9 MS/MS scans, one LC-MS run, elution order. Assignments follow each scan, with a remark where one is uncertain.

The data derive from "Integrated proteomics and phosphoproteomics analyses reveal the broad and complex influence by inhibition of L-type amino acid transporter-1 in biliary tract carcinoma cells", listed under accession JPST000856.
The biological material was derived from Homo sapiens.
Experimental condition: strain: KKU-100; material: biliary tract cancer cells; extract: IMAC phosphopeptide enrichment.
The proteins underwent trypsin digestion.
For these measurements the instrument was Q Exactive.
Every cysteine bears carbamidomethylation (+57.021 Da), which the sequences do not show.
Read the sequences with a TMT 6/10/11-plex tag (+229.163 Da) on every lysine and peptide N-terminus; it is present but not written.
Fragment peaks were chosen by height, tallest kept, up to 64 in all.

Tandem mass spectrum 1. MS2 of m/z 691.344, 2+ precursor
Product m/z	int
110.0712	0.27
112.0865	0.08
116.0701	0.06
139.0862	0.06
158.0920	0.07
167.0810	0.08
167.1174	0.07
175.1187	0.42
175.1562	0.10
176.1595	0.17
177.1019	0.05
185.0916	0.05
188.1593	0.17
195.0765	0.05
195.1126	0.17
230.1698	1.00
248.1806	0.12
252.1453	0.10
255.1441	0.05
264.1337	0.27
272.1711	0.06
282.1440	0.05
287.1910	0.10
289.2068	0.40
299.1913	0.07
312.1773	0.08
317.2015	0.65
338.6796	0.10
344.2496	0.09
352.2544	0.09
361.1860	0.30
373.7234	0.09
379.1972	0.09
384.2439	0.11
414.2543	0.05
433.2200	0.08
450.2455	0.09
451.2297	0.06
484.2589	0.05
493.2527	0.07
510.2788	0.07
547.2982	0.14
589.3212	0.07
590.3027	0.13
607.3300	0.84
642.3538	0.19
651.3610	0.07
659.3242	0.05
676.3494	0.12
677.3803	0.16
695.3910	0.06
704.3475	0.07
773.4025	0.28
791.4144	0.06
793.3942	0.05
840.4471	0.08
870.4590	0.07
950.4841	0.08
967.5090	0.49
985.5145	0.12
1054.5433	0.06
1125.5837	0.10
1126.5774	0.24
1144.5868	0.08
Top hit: SPPPS[Phospho]PPTHR
Confidence: almost certain
Also possible: nothing close
Explained intensity: 61%
Stretches of unproven order: P3-S5, P7-T8
Annotation:
| m/z | ion |
|---|---|
| 230.1698 | cleaved tag |
| 607.3300 | y(5) |
| 317.2015 | b(1) |
| 967.5090 | y(9)-H3PO4 |
| 175.1187 | y(1) |
| 289.2068 | a(1) |
| 773.4025 | y(7)-H3PO4 |
| 110.0712 | imm H |
| 642.3538 | precursor-H3PO4++ |
| 195.1126 | int PP |
| 677.3803 | b(5)-H3PO4 |
| 590.3027 | y(5)-NH3 |
| 676.3494 | y(6)-H3PO4 |
| 338.6796 | y(6)-H3PO4++ |
| 112.0865 | imm R-NH3 |
| 312.1773 | y(2) |
| 433.2200 | int PPTH |
| 589.3212 | y(5)-H2O |
| 167.1174 | int PP-CO |
| 510.2788 | y(4) |
| 870.4590 | y(8)-H3PO4 |
| 493.2527 | y(4)-NH3 |
| 158.0920 | y(1)-NH3 |
| 484.2589 | y(9)-H3PO4++ |
| 414.2543 | b(2) |

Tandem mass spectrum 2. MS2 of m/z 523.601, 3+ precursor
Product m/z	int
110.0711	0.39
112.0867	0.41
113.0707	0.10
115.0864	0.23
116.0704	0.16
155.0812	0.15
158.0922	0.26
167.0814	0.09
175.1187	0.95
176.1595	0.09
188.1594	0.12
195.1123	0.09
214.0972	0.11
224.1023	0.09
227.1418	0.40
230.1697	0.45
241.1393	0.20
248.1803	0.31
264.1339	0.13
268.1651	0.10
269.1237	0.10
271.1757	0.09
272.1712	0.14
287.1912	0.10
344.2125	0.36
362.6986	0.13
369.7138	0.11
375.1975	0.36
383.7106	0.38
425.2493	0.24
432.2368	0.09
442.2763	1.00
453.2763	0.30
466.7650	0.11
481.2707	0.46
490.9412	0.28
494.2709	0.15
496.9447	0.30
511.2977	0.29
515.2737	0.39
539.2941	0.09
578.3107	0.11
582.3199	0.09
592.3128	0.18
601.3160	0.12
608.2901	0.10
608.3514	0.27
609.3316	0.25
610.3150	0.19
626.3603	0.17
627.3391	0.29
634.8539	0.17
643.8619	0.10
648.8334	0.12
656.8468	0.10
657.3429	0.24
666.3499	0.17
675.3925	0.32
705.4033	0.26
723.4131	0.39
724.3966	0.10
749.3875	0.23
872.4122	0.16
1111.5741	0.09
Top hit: GGHERPPS[Phospho]PGLR
Confidence: almost certain
Also possible: nothing close
Explained intensity: 58%
Stretches of unproven order: P7-S8, P9-L11
Annotation:
| m/z | ion |
|---|---|
| 442.2763 | y(4) |
| 175.1187 | y(1) |
| 481.2707 | b(3) |
| 230.1697 | cleaved tag |
| 112.0867 | imm R-NH3 |
| 110.0711 | imm H |
| 515.2737 | b(8)-H3PO4++ |
| 383.7106 | b(5)++ |
| 375.1975 | b(5)-NH3++ |
| 344.2125 | b(2) |
| 453.2763 | a(3) |
| 511.2977 | y(5)-H3PO4 |
| 490.9412 | precursor-H3PO4+++ |
| 608.3514 | y(6)-H3PO4 |
| 158.0922 | y(1)-NH3 |
| 705.4033 | y(7)-H3PO4 |
| 425.2493 | y(4)-NH3 |
| 749.3875 | b(5)-NH3 |
| 241.1393 | b(3)++ |
| 610.3150 | b(4) |
| 155.0812 | int PG |
| 268.1651 | int PGL |
| 287.1912 | b(1) |
| 432.2368 | b(6)++ |
| 271.1757 | y(2)-NH3 |
| 582.3199 | a(4) |
| 195.1123 | int PP |

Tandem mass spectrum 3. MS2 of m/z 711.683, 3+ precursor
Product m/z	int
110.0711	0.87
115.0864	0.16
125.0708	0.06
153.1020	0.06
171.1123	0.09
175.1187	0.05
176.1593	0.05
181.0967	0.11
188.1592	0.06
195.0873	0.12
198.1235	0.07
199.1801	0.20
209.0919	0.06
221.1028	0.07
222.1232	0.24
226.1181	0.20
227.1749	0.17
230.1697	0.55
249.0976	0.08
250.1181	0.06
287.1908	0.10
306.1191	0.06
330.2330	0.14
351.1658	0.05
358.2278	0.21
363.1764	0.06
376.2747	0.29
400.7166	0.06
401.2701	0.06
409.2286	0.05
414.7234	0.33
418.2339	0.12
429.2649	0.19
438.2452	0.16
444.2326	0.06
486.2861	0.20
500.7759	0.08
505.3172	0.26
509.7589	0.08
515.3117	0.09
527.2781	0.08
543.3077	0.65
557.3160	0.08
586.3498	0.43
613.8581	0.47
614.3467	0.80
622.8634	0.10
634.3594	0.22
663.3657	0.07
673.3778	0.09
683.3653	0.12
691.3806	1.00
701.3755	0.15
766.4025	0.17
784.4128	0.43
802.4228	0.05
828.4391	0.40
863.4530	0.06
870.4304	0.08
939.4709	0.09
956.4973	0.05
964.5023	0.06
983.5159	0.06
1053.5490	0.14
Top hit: GAAGGASTPT[Phospho]PQHGEEK
Confidence: more likely than not
Also possible: GAAGGAST[Phospho]PTPQHGEEK [less likely]
Positional isomers that this scan does not fully resolve.
Annotation under the best match:
| m/z | ion |
|---|---|
| 691.3806 | y(4) |
| 110.0711 | imm H |
| 614.3467 | b(6) |
| 543.3077 | b(5) |
| 230.1697 | cleaved tag |
| 784.4128 | b(8)-H2O |
| 586.3498 | a(6) |
| 828.4391 | y(5) |
| 414.7234 | y(5)++ |
| 376.2747 | y(1) |
| 505.3172 | y(2) |
| 634.3594 | y(3) |
| 358.2278 | b(2) |
| 486.2861 | b(4) |
| 226.1181 | int PQ |
| 429.2649 | b(3) |
| 701.3755 | b(7) |
| 330.2330 | a(2) |
| 1053.5490 | y(7) |
| 195.0873 | int HG |
| 683.3653 | b(7)-H2O |
| 287.1908 | b(1) |
| 673.3778 | a(7) |
| 515.3117 | a(5) |
| 939.4709 | y(6)-NH3 |
| 527.2781 | y(7)++ |
| 198.1235 | int PQ-CO |
| 363.1764 | int PQH |
| 401.2701 | a(3) |
| 802.4228 | b(8) |
| 956.4973 | y(6) |

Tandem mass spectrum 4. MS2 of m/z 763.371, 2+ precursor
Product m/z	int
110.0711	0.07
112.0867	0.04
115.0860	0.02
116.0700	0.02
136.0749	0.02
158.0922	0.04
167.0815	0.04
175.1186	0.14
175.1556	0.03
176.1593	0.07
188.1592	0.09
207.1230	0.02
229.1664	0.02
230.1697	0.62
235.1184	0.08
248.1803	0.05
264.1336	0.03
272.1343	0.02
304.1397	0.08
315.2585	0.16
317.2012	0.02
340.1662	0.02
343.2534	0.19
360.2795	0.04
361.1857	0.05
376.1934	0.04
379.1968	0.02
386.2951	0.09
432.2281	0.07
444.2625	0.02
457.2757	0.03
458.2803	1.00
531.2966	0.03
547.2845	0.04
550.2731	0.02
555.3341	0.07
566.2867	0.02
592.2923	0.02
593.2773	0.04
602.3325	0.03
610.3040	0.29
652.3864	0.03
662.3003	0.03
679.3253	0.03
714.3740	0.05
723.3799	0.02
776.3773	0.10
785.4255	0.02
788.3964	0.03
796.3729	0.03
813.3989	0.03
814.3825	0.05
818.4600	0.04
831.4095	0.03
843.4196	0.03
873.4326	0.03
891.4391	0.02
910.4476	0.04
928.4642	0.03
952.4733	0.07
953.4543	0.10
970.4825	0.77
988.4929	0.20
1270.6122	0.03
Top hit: LDPPPS[Phospho]PHSNR
Confidence: almost certain
Also possible: nothing close
Explained intensity: 69%
Stretches of unproven order: P5-S6, P7-H8, S9-N10
Annotation:
| m/z | ion |
|---|---|
| 458.2803 | b(2) |
| 970.4825 | y(9)-H3PO4 |
| 230.1697 | cleaved tag |
| 610.3040 | y(5) |
| 343.2534 | b(1) |
| 315.2585 | a(1) |
| 175.1186 | y(1) |
| 776.3773 | y(7)-H3PO4 |
| 235.1184 | int PH |
| 555.3341 | b(3) |
| 110.0711 | imm H |
| 376.1934 | y(3) |
| 112.0867 | imm R-NH3 |
| 158.0922 | y(1)-NH3 |
| 818.4600 | b(6)-H3PO4 |
| 593.2773 | y(5)-NH3 |
| 679.3253 | y(6)-H3PO4 |
| 652.3864 | b(4) |
| 873.4326 | y(8)-H3PO4 |
| 592.2923 | y(5)-H2O |
| 340.1662 | y(6)-H3PO4++ |
| 207.1230 | int PH-CO |
| 272.1343 | y(2)-NH3 |

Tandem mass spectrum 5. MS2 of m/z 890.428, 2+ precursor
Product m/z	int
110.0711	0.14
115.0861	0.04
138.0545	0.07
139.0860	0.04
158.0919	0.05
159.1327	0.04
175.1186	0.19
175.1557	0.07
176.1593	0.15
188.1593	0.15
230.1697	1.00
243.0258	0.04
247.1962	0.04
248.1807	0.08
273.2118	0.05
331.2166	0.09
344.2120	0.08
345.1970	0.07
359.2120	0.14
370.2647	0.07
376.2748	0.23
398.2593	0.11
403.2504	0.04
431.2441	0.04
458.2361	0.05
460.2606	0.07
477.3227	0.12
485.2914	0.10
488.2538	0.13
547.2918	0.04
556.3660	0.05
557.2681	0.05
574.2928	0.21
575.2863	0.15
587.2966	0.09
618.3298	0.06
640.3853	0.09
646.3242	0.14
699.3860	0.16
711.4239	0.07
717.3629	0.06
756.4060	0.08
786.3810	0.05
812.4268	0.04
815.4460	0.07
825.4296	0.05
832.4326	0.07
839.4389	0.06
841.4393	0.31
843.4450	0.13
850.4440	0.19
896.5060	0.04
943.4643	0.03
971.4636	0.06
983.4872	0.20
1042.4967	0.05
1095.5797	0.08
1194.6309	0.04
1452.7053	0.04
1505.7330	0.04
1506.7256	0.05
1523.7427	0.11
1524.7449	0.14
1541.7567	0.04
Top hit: EESAAS[Phospho]GGAAYTK
Confidence: almost certain
Also possible: nothing close
Explained intensity: 44%
Stretches of unproven order: G7-A9
Annotation:
| m/z | ion |
|---|---|
| 230.1697 | cleaved tag |
| 841.4393 | precursor-H3PO4++ |
| 376.2748 | y(1) |
| 575.2863 | b(3) |
| 646.3242 | b(4) |
| 359.2120 | b(1) |
| 488.2538 | b(2) |
| 477.3227 | y(2) |
| 640.3853 | y(3) |
| 331.2166 | a(1) |
| 460.2606 | a(2) |
| 711.4239 | y(4) |
| 618.3298 | a(4) |
| 717.3629 | b(5) |
| 971.4636 | b(9)-H3PO4 |
| 1042.4967 | b(10)-H3PO4 |
| 786.3810 | b(6)-H3PO4 |
| 896.5060 | y(7) |
| 1194.6309 | y(11)-H3PO4 |
| 547.2918 | a(3) |

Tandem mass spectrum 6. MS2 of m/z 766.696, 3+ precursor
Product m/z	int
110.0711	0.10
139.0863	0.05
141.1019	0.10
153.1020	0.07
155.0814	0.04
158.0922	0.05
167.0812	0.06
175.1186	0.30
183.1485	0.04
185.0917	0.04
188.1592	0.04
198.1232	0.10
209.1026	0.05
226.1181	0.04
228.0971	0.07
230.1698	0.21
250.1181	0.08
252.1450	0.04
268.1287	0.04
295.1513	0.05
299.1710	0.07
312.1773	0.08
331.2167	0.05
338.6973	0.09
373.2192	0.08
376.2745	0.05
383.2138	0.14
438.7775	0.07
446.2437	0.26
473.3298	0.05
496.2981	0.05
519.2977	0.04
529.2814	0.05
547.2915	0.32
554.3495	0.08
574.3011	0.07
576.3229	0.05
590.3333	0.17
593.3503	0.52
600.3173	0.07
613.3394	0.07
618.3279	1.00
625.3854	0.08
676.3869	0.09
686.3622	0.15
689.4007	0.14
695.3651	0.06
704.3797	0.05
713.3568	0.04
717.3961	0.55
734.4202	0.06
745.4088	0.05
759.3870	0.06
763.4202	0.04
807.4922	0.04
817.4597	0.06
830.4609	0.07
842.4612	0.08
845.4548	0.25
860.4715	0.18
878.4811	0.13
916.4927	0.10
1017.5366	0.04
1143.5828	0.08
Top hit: TDTAVQATGS[Phospho]VPST[Phospho]PIAHR
Confidence: highly likely
Also possible: TDTAVQAT[Phospho]GSVPST[Phospho]PIAHR [less likely]
Positional isomers that this scan does not fully resolve.
Explained intensity: 72%
Stretches of unproven order: G9-T14
Annotation under the best match:
| m/z | ion |
|---|---|
| 618.3279 | b(4) |
| 717.3961 | b(5) |
| 593.3503 | y(5) |
| 547.2915 | b(3) |
| 175.1186 | y(1) |
| 446.2437 | b(2) |
| 845.4548 | b(6) |
| 230.1698 | cleaved tag |
| 860.4715 | y(8)-H3PO4 |
| 590.3333 | a(4) |
| 383.2138 | y(3) |
| 689.4007 | a(5) |
| 916.4927 | b(7) |
| 110.0711 | imm H |
| 676.3869 | y(6)-H3PO4 |
| 338.6973 | y(6)-H3PO4++ |
| 312.1773 | y(2) |
| 1143.5828 | b(10)-H3PO4 |
| 600.3173 | b(4)-H2O |
| 299.1710 | int AVQ |
| 817.4597 | a(6) |
| 167.0812 | int PS-H2O |
| 496.2981 | y(4) |
| 529.2814 | b(3)-H2O |
| 209.1026 | int AH |
| 331.2167 | b(1) |
| 158.0922 | y(1)-NH3 |
| 576.3229 | y(5)-NH3 |
| 295.1513 | y(2)-NH3 |
| 763.4202 | y(7)-H3PO4 |
| 1017.5366 | b(8) |
| 185.0917 | int PS |
| 519.2977 | a(3) |

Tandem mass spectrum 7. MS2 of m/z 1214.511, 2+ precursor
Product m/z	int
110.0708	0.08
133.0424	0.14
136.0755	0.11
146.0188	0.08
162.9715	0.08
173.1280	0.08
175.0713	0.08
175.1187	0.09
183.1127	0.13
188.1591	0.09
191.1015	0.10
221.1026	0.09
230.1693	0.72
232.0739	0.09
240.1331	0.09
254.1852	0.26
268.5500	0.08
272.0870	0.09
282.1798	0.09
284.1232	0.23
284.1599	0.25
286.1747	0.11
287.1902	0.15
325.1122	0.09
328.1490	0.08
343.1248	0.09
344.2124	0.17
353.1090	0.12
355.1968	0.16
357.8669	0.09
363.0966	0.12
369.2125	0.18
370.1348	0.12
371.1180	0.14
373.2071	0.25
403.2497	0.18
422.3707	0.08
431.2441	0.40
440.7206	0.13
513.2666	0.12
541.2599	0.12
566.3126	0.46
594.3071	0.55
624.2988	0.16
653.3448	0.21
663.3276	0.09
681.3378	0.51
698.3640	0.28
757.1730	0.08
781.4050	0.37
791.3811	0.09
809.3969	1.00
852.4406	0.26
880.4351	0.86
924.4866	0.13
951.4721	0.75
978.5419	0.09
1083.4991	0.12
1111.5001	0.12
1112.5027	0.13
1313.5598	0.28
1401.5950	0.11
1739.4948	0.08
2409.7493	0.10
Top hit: GGSYSQAACSDSAQGSDVS[Phospho]LTA
Confidence: about even
Also possible: GGSYSQAACSDSAQGS[Phospho]DVSLTA [less likely]; GGSYSQAACSDS[Phospho]AQGSDVSLTA [less likely]
Positional isomers that this scan does not fully resolve.
Annotation under the best match:
| m/z | ion |
|---|---|
| 809.3969 | b(6) |
| 880.4351 | b(7) |
| 951.4721 | b(8) |
| 230.1693 | cleaved tag |
| 594.3071 | b(4) |
| 681.3378 | b(5) |
| 566.3126 | a(4) |
| 431.2441 | b(3) |
| 781.4050 | a(6) |
| 1313.5598 | b(11) |
| 852.4406 | a(7) |
| 373.2071 | y(4)-H3PO4 |
| 653.3448 | a(5) |
| 403.2497 | a(3) |
| 344.2124 | b(2) |
| 287.1902 | b(1) |
| 133.0424 | imm C(cam) |
| 1112.5027 | b(9) isotope |
| 1083.4991 | a(9) |
| 1111.5001 | b(9) |
| 363.0966 | int CSD |
| 136.0755 | imm Y |
| 286.1747 | y(3)-H2O |
| 191.1015 | y(2) |
| 232.0739 | int AC |
| 791.3811 | b(6)-H2O |
| 663.3276 | b(5)-H2O |

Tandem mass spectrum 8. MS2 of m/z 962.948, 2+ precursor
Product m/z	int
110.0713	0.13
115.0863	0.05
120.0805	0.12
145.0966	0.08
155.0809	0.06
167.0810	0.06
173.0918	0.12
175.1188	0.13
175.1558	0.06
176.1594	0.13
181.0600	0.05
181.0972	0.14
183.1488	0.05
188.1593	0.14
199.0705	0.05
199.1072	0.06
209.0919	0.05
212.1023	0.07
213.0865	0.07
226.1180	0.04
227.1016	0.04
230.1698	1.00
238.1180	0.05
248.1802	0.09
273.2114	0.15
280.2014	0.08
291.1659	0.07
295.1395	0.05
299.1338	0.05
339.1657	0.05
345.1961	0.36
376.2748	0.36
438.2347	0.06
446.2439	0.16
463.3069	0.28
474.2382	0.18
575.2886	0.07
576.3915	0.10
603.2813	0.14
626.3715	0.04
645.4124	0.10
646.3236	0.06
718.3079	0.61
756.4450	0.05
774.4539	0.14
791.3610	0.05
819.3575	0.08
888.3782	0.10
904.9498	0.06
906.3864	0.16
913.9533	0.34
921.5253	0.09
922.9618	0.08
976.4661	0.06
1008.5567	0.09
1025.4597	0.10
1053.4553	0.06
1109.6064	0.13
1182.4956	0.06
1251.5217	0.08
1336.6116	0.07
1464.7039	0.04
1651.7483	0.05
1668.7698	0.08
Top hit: DEEDTSFES[Phospho]LSK
Confidence: almost certain
Also possible: nothing close
Explained intensity: 64%
Stretches of unproven order: none
Annotation:
| m/z | ion |
|---|---|
| 230.1698 | cleaved tag |
| 718.3079 | b(4) |
| 345.1961 | b(1) |
| 376.2748 | y(1) |
| 913.9533 | precursor-H3PO4++ |
| 463.3069 | y(2) |
| 474.2382 | b(2) |
| 446.2439 | a(2) |
| 906.3864 | b(6) |
| 603.2813 | b(3) |
| 774.4539 | y(5)-H3PO4 |
| 1109.6064 | y(8)-H3PO4 |
| 120.0805 | imm F |
| 576.3915 | y(3) |
| 1025.4597 | a(7) |
| 888.3782 | b(6)-H2O |
| 645.4124 | y(4)-H3PO4 |
| 921.5253 | y(6)-H3PO4 |
| 1008.5567 | y(7)-H3PO4 |
| 819.3575 | b(5) |
| 1251.5217 | b(9)-H3PO4 |
| 575.2886 | a(3) |
| 1053.4553 | b(7) |
| 1182.4956 | b(8) |
| 791.3610 | a(5) |

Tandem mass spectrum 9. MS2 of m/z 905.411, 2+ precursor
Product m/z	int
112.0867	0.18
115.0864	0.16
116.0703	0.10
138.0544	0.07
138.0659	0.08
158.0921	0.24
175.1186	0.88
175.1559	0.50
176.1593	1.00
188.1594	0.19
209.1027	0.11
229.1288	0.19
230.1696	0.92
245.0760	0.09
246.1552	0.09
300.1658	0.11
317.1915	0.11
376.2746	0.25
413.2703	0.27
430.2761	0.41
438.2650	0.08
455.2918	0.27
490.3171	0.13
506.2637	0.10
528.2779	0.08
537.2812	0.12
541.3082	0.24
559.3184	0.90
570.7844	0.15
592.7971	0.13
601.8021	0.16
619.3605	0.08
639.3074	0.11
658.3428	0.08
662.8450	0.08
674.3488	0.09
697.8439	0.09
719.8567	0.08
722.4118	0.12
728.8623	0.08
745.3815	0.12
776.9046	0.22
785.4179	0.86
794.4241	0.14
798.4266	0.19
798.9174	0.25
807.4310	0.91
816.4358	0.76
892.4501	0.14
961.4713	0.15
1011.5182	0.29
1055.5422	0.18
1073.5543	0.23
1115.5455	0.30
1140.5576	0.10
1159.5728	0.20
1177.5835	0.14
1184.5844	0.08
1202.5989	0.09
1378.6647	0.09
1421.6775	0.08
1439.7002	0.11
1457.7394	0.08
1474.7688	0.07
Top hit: S[Phospho]RPTS[Phospho]FADELAAR
Confidence: highly likely
Also possible: nothing close
Explained intensity: 36%
Stretches of unproven order: S1-S5
Annotation:
| m/z | ion |
|---|---|
| 230.1696 | cleaved tag |
| 559.3184 | y(5) |
| 175.1186 | y(1) |
| 430.2761 | y(4) |
| 455.2918 | b(2)-H3PO4 |
| 158.0921 | y(1)-NH3 |
| 541.3082 | y(5)-H2O |
| 1159.5728 | y(11)-H3PO4 |
| 229.1288 | y(2)-NH3 |
| 112.0867 | imm R-NH3 |
| 961.4713 | y(9)-H3PO4 |
| 892.4501 | y(8) |
| 745.3815 | y(7) |
| 300.1658 | y(3)-NH3 |
| 317.1915 | y(3) |
| 674.3488 | y(6) |
| 246.1552 | y(2) |
| 658.3428 | y(12)-H3PO4++ |